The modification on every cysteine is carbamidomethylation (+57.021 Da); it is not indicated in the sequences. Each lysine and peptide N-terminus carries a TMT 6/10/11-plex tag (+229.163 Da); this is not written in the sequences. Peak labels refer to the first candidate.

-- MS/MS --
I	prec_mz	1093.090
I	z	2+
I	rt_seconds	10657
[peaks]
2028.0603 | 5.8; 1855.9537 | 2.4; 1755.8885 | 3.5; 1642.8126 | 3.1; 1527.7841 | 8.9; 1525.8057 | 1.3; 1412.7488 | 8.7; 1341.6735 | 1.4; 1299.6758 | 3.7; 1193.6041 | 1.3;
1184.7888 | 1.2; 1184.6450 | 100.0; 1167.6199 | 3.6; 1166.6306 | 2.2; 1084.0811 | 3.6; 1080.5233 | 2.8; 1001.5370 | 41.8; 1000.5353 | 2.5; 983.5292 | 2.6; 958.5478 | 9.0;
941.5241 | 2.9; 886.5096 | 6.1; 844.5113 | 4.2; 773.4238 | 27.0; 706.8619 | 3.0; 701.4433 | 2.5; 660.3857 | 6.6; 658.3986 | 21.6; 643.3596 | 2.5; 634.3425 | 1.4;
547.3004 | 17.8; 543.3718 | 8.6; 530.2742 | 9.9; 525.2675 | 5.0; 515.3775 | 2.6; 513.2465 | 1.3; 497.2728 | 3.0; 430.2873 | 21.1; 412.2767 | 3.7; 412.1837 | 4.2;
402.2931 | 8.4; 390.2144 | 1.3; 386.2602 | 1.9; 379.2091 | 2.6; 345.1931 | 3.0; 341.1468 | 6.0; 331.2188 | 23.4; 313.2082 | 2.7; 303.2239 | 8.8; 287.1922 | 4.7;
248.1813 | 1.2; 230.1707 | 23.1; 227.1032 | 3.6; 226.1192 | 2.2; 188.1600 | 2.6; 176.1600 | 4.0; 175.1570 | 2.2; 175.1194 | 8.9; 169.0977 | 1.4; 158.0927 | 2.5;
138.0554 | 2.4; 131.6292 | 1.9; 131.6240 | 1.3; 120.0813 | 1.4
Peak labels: 120.0813 [imm F], 158.0927 [y1-NH3], 169.0977 [internal PA], 175.1194 [y1], 226.1192 [internal PAG], 227.1032 [internal PE], 230.1707 [cleaved tag], 303.2239 [a1], 331.2188 [b1], 341.1468 [internal PEN], 379.2091 [y3], 402.2931 [a2], 412.1837 [internal PENA], 412.2767 [b2-H2O], 430.2873 [b2], 515.3775 [a3], 525.2675 [internal PENAL], 530.2742 [y5-NH3], 543.3718 [b3], 547.3004 [y5], 643.3596 [y6-NH3], 658.3986 [b4], 660.3857 [y6], 773.4238 [b5], 844.5113 [y8], 886.5096 [b6], 941.5241 [y9-NH3], 958.5478 [y9], 983.5292 [b7-H2O], 1001.5370 [b7], 1084.0811 [precursor-H2O²⁺], 1166.6306 [y11-H2O], 1167.6199 [y11-NH3], 1184.6450 [y11], 1299.6758 [y12], 1341.6735 [b10], 1412.7488 [y13], 1525.8057 [b12], 1527.7841 [y14], 1642.8126 [y15], 1755.8885 [y16]
Best hit: TVLDDLDPENALLPAGFR [secure]
Modified residues: only the fixed ones
Molecular formula: C95[13C]4H158N23[15N]O31
Theoretical neutral mass: 2184.1629 Da
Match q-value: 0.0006
Protein match: Tropomodulin-3 (TMOD3, Q9NYL9)
Stretches of unproven order: P8-E9, A11-L12, P14-A15, G16-F17

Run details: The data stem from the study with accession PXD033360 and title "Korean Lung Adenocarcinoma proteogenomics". The material is from Homo sapiens. Sample conditions: material: lung tissue; clinical group: never-smoker lung adenocarcinoma without EGFR or ALK alteration; extract: tryptic peptides, high-pH reversed-phase fraction, global proteome; fraction: 14. The protease used was trypsin. MS2 spectra: HCD, acquired on Q Exactive.